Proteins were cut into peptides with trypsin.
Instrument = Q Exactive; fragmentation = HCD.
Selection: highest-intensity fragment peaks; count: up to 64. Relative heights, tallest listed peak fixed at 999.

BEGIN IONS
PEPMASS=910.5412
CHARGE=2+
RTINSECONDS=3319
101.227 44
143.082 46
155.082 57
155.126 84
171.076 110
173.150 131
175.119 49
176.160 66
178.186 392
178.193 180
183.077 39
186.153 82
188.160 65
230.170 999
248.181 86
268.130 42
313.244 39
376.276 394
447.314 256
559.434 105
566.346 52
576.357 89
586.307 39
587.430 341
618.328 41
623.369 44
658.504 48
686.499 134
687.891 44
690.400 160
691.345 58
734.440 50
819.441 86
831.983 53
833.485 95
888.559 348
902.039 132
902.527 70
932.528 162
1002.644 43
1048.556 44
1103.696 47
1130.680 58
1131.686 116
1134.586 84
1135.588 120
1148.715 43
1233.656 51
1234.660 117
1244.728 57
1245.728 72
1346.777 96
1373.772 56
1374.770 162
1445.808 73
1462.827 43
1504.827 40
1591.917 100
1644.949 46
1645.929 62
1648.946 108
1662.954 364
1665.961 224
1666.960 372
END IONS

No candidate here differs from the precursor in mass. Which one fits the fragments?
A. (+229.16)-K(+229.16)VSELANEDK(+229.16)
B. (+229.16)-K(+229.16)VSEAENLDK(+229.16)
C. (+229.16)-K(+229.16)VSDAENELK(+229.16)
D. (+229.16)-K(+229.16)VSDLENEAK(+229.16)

It is D, (+229.16)-K(+229.16)VSDLENEAK(+229.16).

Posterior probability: 99%
Fragment ions: 230.170: whole tag | 376.276: y1 | 447.314: y2 | 559.434: a1 | 576.357: y3 | 587.430: b1 | 658.504: a2 | 686.499: b2 | 690.400: y4 | 819.441: y5 | 888.559: b4 | 932.528: y6 | 1130.680: b6 | 1134.586: y8 | 1233.656: y9 | 1244.728: b7 | 1245.728: b7+i | 1373.772: b8